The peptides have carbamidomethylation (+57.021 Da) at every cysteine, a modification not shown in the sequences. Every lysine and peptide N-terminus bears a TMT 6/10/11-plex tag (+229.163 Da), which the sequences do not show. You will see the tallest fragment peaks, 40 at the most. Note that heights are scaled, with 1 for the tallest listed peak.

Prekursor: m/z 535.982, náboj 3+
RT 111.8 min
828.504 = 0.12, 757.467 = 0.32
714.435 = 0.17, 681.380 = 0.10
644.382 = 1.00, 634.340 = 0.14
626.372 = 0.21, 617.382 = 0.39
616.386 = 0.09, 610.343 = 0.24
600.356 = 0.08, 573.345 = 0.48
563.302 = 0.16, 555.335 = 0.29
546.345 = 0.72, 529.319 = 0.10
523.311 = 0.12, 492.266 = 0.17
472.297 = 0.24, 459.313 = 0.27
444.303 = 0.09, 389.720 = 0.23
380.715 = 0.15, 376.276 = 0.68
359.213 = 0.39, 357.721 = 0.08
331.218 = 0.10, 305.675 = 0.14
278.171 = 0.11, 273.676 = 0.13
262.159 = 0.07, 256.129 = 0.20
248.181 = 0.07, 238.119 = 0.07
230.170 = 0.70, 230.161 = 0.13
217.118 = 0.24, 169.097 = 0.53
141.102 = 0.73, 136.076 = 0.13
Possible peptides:
1. EITALAPASM[+15.9949]K: very strong
Mods: oxidation on M10
Formula: C65[13C]8H126N14[15N]2O21S
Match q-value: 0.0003
Explained peaks: 141.10 (internal AP-CO) | 169.10 (internal AP) | 230.16 (y2-CH4SO^2+) | 230.17 (whole tag) | 238.12 (internal PAS-H2O) | 256.13 (internal PAS) | 262.16 (y2^2+) | 273.68 (y3-CH4SO^2+) | 305.68 (y3^2+) | 331.22 (a1) | 357.72 (y5-CH4SO^2+) | 359.21 (b1) | 376.28 (y1) | 380.72 (y5-H2O^2+) | 389.72 (y5^2+) | 444.30 (a2) | 459.31 (y2-CH4SO) | 472.30 (b2) | 523.31 (y2) | 546.35 (y3-CH4SO) | 555.34 (b3-H2O) | 573.35 (b3) | 610.34 (y3) | 616.39 (a4) | 617.38 (y4-CH4SO) | 626.37 (b4-H2O) | 644.38 (b4) | 681.38 (y4) | 714.44 (y5-CH4SO) | 757.47 (b5) | 828.50 (b6)

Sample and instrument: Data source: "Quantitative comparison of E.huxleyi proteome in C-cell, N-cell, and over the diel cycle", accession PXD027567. The specimen is from Emiliania huxleyi. Proteins were subjected to digestion with trypsin. Instrument: Q Exactive HF; fragmentation: HCD.